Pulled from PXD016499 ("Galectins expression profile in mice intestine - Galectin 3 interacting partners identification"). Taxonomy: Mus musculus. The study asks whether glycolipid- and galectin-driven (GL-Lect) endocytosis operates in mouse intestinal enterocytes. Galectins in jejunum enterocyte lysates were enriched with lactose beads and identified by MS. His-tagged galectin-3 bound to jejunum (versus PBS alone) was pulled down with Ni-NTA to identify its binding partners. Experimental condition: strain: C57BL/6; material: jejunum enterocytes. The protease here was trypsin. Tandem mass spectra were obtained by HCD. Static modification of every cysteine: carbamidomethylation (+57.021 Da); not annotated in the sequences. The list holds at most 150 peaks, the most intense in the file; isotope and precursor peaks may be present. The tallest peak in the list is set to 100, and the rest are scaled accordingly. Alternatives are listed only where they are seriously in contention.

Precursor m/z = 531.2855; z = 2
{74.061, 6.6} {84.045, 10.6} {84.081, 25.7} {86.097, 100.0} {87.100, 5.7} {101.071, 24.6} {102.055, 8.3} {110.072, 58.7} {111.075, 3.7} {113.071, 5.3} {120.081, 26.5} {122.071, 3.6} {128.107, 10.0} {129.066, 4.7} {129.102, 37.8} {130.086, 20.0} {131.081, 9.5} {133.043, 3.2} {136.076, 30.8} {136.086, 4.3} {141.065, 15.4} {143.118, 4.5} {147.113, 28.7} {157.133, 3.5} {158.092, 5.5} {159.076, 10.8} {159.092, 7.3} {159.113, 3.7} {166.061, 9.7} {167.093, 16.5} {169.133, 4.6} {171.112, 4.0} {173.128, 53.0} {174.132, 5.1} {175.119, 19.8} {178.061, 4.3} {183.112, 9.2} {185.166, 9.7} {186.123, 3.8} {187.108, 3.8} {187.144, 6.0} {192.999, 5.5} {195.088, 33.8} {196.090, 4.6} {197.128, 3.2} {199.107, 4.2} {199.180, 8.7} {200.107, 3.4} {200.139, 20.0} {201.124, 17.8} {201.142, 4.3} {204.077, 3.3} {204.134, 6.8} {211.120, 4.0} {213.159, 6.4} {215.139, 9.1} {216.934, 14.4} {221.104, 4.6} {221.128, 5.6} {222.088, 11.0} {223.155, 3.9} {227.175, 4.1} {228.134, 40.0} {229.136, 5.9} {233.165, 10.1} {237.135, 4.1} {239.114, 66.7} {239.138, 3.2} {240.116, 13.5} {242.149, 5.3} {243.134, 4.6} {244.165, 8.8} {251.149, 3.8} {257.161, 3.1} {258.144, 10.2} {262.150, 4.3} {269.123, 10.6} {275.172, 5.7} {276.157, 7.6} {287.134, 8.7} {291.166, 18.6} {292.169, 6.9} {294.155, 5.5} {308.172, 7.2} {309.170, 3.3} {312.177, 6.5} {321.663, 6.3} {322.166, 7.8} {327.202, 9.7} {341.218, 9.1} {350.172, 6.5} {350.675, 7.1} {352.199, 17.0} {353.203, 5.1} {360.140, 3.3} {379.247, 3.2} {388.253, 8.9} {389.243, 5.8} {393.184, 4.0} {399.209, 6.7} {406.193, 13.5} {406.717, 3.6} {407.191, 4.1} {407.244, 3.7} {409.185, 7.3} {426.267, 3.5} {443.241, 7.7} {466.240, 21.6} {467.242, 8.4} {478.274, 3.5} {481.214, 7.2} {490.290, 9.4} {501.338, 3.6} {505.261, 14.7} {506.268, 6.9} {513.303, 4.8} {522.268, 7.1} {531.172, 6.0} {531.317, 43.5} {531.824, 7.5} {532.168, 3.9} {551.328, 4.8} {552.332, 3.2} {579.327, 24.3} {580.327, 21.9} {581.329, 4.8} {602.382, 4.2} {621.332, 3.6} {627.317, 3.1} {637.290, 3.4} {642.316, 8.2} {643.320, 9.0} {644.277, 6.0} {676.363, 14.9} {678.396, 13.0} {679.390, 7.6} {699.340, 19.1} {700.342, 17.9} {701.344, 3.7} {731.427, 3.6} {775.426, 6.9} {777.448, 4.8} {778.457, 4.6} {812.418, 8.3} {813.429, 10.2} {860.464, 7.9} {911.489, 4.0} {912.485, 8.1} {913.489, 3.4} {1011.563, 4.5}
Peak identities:
  86.097 imm(L/I)
  129.102 y1-H2O
  147.113 y1
  84.081 imm(K-NH3)
  101.071 imm(Q)
  130.086 y1-NH3
  141.065 b2-H2O
  676.363 y5
  159.076 b2
  84.045 imm(E-H2O)
  269.123 b3-H2O
  258.144 y2-H2O
  131.081 a2
  490.290 y4
  287.134 b3
  102.055 imm(E)
  443.241 y7-H2O++
  276.157 y2
  159.092 imm(W)
  522.268 parent-H2O++
  775.426 y6
  74.061 imm(T)
  389.243 y3
  87.100 imm(L/I) isotope
  237.135 y4-NH3++
Peptide: GTQVWTIEK - 0.99
Mods: none
Precursor error: +1.1 ppm
Protein match: Kinesin-like protein KIF13A (Kif13a, Q9EQW7)
Position in protein: 739-747
Organism: Mus musculus
Stretches of unproven order: G1-T2